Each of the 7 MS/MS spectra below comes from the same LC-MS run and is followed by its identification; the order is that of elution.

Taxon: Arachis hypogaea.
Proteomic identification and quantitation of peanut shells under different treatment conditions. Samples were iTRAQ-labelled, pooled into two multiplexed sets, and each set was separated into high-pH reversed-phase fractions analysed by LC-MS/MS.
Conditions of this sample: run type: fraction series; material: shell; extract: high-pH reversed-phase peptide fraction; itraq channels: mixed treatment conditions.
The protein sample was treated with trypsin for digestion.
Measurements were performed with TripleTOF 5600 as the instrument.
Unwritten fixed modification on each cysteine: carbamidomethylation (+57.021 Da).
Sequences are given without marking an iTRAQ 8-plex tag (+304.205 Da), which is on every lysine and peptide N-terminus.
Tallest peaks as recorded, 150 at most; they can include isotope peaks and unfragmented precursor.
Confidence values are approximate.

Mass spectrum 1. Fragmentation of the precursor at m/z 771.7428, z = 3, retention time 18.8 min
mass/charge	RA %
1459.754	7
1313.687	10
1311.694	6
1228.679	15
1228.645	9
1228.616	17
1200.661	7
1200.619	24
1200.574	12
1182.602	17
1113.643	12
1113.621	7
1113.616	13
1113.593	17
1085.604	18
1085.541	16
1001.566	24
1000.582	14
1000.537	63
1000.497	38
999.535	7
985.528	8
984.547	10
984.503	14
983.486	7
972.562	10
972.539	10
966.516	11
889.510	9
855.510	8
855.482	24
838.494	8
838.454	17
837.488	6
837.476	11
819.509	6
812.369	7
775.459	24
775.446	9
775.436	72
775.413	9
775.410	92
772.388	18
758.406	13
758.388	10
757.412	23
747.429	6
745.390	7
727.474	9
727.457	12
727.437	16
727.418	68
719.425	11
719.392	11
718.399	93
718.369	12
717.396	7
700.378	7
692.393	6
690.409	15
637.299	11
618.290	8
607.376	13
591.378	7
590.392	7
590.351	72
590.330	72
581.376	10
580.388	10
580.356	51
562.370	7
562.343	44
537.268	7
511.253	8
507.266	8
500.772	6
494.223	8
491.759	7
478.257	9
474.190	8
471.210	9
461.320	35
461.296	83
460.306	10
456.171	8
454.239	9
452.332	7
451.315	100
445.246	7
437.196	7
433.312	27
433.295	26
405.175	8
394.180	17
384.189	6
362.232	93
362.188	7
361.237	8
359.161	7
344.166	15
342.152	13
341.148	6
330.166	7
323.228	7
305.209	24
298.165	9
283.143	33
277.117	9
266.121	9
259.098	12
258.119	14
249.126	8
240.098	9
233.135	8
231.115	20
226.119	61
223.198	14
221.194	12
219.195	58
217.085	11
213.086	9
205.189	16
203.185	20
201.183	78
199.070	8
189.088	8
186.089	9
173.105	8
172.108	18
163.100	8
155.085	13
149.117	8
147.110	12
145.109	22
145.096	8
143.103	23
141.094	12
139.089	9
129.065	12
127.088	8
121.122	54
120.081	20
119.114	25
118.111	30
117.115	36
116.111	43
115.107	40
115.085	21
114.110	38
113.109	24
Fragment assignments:
- y1+ +K, 451.315
- y2+ +E, 580.356
- y3+ +F, 727.437
- y4+ +Q, 855.482
- y5+ +E, 984.547
- y7+ +DT, 1200.619
- y8+ +I, 1313.687
- b1+ +G, 362.232
- b2+ +V, 461.296
- b3+ +E, 590.351
- b4+ +Q, 718.399
- b5+ +G, 775.436
- b7+ +PQ, 1000.537
- b8+ +I, 1113.616
- b9+ +D, 1228.645
- y4-H2O+, 837.476
- y4-NH3+, 838.454
- y5-H2O+, 966.516
- y7-H2O+, 1182.602
- b4-H2O+, 700.378
- b5-H2O+, 757.412
- b5-NH3+, 758.406
- b10-H2O+, 1311.694
- a2+, 433.312
- a3+, 562.343
- a4+, 690.409
- a5+, 747.429
- a7+, 972.539
- int IDT, 330.166
- int EQF, 405.175
- tag ion, 305.209
- reporter ion, 113.109
- reporter ion, 114.110
- reporter ion, 115.107
- reporter ion, 116.111
- reporter ion, 117.115
- reporter ion, 118.111
- reporter ion, 119.114
- reporter ion, 121.122
Plausible peptides:
#1 GVEQGPQIDTEQFEK, high, 99%
Theoretical neutral mass: 2312.2110 Da | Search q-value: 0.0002

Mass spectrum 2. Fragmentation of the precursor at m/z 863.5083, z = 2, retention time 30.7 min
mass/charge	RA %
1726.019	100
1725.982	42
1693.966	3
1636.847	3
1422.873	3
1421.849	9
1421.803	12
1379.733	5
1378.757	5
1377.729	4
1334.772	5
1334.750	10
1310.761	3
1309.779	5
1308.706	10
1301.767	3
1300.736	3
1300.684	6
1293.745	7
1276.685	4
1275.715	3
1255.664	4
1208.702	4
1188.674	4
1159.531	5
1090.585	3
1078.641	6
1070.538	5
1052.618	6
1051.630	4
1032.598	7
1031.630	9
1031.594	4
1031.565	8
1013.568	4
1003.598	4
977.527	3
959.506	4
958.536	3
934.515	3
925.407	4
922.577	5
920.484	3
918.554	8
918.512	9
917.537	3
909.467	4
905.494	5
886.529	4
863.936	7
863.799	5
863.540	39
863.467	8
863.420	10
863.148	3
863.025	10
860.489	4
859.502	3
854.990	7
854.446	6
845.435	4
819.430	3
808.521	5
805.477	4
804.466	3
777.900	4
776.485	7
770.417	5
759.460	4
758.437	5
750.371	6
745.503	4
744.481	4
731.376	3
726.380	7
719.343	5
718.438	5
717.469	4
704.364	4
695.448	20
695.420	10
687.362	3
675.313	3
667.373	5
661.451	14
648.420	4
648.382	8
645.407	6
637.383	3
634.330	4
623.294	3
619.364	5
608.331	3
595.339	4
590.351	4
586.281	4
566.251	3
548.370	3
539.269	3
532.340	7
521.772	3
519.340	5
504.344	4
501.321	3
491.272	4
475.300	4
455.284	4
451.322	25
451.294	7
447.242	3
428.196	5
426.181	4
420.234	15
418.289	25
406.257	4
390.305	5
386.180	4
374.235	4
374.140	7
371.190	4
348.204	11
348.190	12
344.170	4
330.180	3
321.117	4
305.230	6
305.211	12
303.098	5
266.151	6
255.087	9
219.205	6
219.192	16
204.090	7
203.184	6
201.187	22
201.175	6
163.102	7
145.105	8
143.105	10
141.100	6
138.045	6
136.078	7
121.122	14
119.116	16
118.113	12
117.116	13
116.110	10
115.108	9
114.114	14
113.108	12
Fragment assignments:
- y1+ +K, 451.322
- y3+ +PF, 695.448
- y4+ +L, 808.521
- y5+ +N, 922.577
- y7+ +GV, 1078.641
- b1+ +I, 418.289
- b2+ +T, 519.340
- b3+ +E, 648.382
- b5+ +GV, 804.466
- b6+ +N, 918.512
- b7+ +L, 1031.594
- b9+ +PF, 1275.715
- y8-H2O++, 595.339
- b2-H2O+, 501.321
- b7-H2O+, 1013.568
- a1+, 390.305
- a7+, 1003.598
- parent-NH3++, 854.990
- parent+, 1726.019
- tag ion, 305.211
- reporter ion, 113.108
- reporter ion, 114.114
- reporter ion, 115.108
- reporter ion, 116.110
- reporter ion, 117.116
- reporter ion, 118.113
- reporter ion, 119.116
- reporter ion, 121.122
Plausible peptides:
#1 ITEGVNLPFK, fairly high, 90%
Theoretical neutral mass: 1725.0286 Da | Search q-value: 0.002

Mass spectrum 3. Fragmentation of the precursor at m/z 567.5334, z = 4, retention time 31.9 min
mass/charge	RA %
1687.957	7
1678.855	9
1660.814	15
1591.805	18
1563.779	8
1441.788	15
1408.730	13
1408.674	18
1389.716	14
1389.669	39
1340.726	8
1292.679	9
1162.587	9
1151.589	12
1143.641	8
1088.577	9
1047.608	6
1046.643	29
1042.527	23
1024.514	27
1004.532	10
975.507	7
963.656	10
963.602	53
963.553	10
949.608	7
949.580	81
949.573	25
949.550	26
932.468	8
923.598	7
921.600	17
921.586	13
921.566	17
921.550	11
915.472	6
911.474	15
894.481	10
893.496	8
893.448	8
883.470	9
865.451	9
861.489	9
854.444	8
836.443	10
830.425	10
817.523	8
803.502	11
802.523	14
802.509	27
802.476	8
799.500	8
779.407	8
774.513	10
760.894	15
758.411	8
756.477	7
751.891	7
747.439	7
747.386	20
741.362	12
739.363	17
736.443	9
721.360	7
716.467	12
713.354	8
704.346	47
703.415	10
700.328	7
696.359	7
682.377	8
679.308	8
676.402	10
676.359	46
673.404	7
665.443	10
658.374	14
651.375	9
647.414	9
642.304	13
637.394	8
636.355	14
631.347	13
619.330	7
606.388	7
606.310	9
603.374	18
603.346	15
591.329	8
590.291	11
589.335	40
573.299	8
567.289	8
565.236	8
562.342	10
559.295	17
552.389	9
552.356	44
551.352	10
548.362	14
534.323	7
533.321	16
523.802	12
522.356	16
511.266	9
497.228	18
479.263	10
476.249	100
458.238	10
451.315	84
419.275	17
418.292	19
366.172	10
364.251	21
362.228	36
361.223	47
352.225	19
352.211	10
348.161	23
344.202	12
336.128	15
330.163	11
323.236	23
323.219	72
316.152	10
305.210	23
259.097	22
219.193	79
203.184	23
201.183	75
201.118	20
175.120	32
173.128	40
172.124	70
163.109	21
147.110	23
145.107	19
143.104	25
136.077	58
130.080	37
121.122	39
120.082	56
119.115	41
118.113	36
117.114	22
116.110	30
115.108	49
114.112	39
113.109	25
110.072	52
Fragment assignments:
- y1+ +R, 175.120
- y3+ +SV, 361.223
- y4+ +D, 476.249
- y5+ +L, 589.335
- y6+ +S, 676.359
- y7+ +A, 747.386
- y9+ +DL, 975.507
- b5+, 911.474
- b6+ +M, 1042.527
- b7++ +H, 590.291
- b8+ +L, 1292.679
- b9++ +D, 704.346
- b10++ +L, 760.894
- b11+ +A, 1591.805
- b12+ +S, 1678.855
- y3-NH3+, 344.202
- y4-H2O+, 458.238
- y9-H2O++, 479.263
- b6-H2O+, 1024.514
- b9-H2O+, 1389.669
- b10-H2O++, 751.891
- b12-H2O+, 1660.814
- int SLD, 316.152
- imm(H), 110.072
- imm(Y), 136.077
- reporter ion, 113.109
- reporter ion, 114.112
- reporter ion, 115.108
- reporter ion, 116.110
- reporter ion, 117.114
- reporter ion, 118.113
- reporter ion, 119.115
- reporter ion, 121.122
Plausible peptides:
#1 ENYSIMHLDLASLDSVR, high, 99%
Theoretical neutral mass: 2266.1570 Da | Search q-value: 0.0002

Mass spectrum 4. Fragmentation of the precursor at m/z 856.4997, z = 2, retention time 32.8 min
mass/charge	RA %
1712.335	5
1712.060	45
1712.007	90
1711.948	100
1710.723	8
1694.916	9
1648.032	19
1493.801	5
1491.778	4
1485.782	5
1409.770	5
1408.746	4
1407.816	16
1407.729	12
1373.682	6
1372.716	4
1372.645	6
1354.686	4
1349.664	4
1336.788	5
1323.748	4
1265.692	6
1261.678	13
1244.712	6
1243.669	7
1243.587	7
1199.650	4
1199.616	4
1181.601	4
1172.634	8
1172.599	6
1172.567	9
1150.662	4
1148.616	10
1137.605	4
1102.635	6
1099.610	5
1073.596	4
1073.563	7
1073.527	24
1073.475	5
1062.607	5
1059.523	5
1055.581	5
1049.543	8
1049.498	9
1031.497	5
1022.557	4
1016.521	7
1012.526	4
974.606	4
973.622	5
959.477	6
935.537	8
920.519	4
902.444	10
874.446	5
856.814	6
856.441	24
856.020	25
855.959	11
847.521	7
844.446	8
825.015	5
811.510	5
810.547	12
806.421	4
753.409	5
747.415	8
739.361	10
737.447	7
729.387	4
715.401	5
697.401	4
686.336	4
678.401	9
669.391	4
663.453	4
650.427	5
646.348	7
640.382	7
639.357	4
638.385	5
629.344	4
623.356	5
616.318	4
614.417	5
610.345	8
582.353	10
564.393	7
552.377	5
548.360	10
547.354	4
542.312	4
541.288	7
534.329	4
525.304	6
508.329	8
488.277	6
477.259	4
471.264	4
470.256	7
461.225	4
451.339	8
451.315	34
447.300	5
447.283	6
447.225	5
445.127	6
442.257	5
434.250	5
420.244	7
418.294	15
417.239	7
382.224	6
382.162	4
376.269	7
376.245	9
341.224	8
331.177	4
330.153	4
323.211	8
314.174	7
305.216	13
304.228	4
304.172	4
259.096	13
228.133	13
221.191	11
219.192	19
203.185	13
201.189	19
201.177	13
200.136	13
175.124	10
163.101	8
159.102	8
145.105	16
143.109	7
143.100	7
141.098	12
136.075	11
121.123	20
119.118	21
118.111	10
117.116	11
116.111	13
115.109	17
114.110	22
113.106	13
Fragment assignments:
- y1+ +K, 451.315
- y2+ +L, 564.393
- y3+ +V, 663.453
- y4+ +F, 810.547
- y6+ +EY, 1102.635
- y7+ +Y, 1265.692
- b1+ +A, 376.245
- b2+ +A, 447.283
- b3+ +Y, 610.345
- b5+ +EY, 902.444
- b6+ +F, 1049.498
- b8+ +VL, 1261.678
- b6-H2O+, 1031.497
- b8-H2O+, 1243.669
- a3+, 582.353
- imm(Y), 136.075
- reporter ion, 113.106
- reporter ion, 114.110
- reporter ion, 115.109
- reporter ion, 116.111
- reporter ion, 117.116
- reporter ion, 118.111
- reporter ion, 119.118
- reporter ion, 121.123
Plausible peptides:
#1 AAYEYFVLK, fairly high, 90%
Theoretical neutral mass: 1710.9806 Da | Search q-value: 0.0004

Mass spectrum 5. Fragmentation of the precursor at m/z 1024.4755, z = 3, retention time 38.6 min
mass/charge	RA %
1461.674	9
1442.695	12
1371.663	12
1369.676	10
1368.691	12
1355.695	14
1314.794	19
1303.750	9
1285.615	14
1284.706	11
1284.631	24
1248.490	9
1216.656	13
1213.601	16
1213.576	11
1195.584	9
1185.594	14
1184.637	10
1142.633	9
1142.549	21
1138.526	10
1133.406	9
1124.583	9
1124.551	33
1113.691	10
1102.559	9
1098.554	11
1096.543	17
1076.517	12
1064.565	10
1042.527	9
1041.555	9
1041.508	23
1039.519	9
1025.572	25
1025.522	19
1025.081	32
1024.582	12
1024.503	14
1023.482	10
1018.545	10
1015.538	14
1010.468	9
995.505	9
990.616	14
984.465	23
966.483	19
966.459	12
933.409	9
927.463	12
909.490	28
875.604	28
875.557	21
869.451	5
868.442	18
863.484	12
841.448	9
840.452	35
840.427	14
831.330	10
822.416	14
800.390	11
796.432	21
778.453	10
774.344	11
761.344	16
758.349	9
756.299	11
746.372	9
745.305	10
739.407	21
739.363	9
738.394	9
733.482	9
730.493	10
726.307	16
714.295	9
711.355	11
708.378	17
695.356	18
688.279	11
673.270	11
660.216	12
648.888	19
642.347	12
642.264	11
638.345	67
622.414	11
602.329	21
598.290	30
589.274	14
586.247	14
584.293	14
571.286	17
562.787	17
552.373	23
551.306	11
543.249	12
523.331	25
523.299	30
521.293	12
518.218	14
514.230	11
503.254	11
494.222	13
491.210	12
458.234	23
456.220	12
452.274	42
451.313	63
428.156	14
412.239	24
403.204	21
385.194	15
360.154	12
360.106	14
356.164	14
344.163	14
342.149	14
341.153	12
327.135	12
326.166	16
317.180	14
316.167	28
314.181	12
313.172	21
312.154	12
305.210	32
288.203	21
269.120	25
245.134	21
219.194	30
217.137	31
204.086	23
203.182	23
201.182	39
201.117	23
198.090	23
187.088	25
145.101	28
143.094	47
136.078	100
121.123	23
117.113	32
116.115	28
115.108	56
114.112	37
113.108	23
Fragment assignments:
- b1+ +F, 452.274
- b3+ +AD, 638.345
- b4+ +T, 739.407
- b5+ +T, 840.452
- b6+ +S, 927.463
- b8+ +GG, 1041.508
- b9+ +T, 1142.549
- b10+ +A, 1213.601
- b11+ +A, 1284.631
- b12+ +A, 1355.695
- b13+ +S, 1442.695
- b5-H2O+, 822.416
- b7-H2O+, 966.483
- b9-H2O+, 1124.551
- b10-H2O+, 1195.584
- a10+, 1185.594
- int DPF, 360.154
- imm(Y), 136.078
- tag ion, 305.210
- reporter ion, 113.108
- reporter ion, 114.112
- reporter ion, 115.108
- reporter ion, 116.115
- reporter ion, 117.113
- reporter ion, 121.123
- b5+ isotope, 841.448
Plausible peptides:
#1 FADTTSGGTAAASDPFASAGGADEDDLYS, fairly high, 90%
Theoretical neutral mass: 3070.3470 Da | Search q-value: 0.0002

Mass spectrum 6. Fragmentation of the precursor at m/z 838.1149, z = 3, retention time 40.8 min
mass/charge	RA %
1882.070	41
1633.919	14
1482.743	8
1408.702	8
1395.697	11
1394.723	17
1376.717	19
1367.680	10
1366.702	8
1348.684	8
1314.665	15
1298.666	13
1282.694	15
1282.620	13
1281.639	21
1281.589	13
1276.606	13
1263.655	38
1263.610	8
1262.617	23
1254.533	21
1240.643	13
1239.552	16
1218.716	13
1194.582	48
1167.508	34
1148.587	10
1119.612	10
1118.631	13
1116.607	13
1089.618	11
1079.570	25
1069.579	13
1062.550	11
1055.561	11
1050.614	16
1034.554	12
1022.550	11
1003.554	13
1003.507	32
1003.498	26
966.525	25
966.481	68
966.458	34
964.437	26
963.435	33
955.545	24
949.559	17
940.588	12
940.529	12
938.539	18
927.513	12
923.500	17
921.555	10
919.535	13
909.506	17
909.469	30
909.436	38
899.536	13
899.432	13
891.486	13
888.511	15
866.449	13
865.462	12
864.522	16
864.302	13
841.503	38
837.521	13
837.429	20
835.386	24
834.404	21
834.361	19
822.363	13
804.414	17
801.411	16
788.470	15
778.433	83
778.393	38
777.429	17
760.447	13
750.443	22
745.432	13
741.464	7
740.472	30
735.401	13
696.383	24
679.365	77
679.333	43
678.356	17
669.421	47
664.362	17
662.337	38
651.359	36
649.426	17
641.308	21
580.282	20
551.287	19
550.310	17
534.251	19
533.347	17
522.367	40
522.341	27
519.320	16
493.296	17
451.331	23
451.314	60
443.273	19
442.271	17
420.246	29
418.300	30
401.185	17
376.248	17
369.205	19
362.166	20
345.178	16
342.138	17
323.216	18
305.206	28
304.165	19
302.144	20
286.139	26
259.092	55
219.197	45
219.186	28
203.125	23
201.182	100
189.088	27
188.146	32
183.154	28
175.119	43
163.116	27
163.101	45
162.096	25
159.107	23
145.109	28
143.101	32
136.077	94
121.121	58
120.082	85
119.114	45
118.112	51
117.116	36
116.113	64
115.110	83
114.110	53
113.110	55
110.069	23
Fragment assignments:
- y1+ +K, 451.314
- y3+ +FA, 669.421
- y4+ +A, 740.472
- y5+ +T, 841.503
- y6+ +N, 955.545
- y7+ +Y, 1118.631
- b2+ +ST, 493.296
- b3+ +G, 550.310
- b4+ +E, 679.365
- b5+ +V, 778.433
- b6+ +M, 909.469
- b7+ +G, 966.481
- b8+ +I, 1079.570
- b9+ +D, 1194.582
- b10+ +S, 1281.639
- b11+ +L, 1394.723
- y6-NH3+, 938.539
- y7-NH3++, 551.287
- y9-NH3++, 651.359
- b11-H2O+, 1376.717
- int GEV, 286.139
- imm(Y), 136.077
- reporter ion, 113.110
- reporter ion, 114.110
- reporter ion, 115.110
- reporter ion, 116.113
- reporter ion, 117.116
- reporter ion, 118.112
- reporter ion, 119.114
- reporter ion, 121.121
Plausible peptides:
#1 STGEVMGIDSLYNTAFAK, high, 99%
Theoretical neutral mass: 2511.3140 Da | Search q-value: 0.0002

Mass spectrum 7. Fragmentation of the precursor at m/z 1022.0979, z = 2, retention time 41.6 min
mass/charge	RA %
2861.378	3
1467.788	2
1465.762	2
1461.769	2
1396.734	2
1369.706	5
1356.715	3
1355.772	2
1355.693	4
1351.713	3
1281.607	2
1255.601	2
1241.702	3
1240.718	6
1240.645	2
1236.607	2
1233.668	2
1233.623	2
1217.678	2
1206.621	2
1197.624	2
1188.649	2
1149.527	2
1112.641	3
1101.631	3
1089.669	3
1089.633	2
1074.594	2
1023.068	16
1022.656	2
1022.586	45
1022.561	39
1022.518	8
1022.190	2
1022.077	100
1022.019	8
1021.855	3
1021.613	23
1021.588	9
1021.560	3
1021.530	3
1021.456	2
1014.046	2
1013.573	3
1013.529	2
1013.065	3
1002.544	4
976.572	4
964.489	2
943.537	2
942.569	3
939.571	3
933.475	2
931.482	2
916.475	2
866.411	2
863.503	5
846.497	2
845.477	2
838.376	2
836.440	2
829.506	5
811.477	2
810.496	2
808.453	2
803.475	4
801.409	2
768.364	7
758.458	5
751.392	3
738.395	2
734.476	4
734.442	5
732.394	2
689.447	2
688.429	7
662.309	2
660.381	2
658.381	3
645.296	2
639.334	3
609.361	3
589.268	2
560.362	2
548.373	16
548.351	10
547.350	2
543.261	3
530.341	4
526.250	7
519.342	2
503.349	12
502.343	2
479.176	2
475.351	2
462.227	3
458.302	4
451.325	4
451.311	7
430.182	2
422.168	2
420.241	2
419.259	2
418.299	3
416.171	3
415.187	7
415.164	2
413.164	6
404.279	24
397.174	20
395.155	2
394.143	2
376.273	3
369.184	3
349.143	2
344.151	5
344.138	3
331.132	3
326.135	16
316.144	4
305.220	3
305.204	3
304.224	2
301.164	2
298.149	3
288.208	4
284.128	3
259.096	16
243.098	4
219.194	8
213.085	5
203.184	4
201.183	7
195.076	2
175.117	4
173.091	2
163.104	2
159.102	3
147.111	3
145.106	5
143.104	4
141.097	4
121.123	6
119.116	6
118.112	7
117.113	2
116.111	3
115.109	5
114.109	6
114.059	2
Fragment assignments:
- y1+ +R, 175.117
- y2+ +L, 288.208
- y4+ +AV, 458.302
- y6+ +AE, 658.381
- y11+, 1112.641
- y12+ +Q, 1240.718
- b1+ +V, 404.279
- b2+ +V, 503.349
- b3+ +G, 560.362
- b4+ +Q, 688.429
- b7+ +DQA, 1002.544
- b8+ +V, 1101.631
- y8-H2O+, 810.496
- y8-NH3+, 811.477
- y14-H2O+, 1465.762
- a2+, 475.351
- parent-H2O++, 1013.065
- parent++, 1022.077
- reporter ion, 114.109
- reporter ion, 115.109
- reporter ion, 116.111
- reporter ion, 117.113
- reporter ion, 118.112
- reporter ion, 119.116
- parent-H2O++ isotope, 1013.573
Plausible peptides:
#1 VVGQDQAVNAVAEAVLR, high, 99%
Theoretical neutral mass: 2042.1427 Da | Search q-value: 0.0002